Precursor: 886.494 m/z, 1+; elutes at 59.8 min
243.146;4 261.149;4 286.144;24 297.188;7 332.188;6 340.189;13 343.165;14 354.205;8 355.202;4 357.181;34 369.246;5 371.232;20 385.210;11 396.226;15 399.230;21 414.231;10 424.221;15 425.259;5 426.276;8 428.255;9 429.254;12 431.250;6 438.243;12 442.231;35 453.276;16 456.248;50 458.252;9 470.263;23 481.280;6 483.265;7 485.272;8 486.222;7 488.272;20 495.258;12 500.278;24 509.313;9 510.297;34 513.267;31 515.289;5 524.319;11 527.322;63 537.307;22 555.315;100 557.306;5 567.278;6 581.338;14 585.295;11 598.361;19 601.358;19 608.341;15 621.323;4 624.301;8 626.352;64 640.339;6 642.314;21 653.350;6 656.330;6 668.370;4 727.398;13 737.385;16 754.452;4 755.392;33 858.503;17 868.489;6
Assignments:
261.149,y(2)
332.188,y(3)
431.250,y(4)
488.272,y(5)
601.358,y(6)
286.144,b(3)
399.230,b(4)
456.248,b(5)
555.315,b(6)
626.352,b(7)
755.392,b(8)
470.263,y(5)-H2O
438.243,b(5)-H2O
537.307,b(6)-H2O
608.341,b(7)-H2O
737.385,b(8)-H2O
371.232,a(4)
428.255,a(5)
527.322,a(6)
598.361,a(7)
727.398,a(8)
868.489,prec-H2O
357.181,GVAE internal
385.210,DIGV internal
Peptide matches:
* GLDIGVAEI 95%
Molecular formula: C39H67N9O14
Matched intensity: 58%
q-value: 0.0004
Protein's organism: Homo sapiens
Order taken from the database: G1-D3

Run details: The biological material was derived from Homo sapiens. Sample conditions: material: pancreatic islets; clinical group: non-diabetic donor; treatment: none (untreated); extract: HLA class I-bound peptides (W6/32 immunoprecipitation). Digestion enzyme: none used. The instrument in this experiment was timsTOF SCP.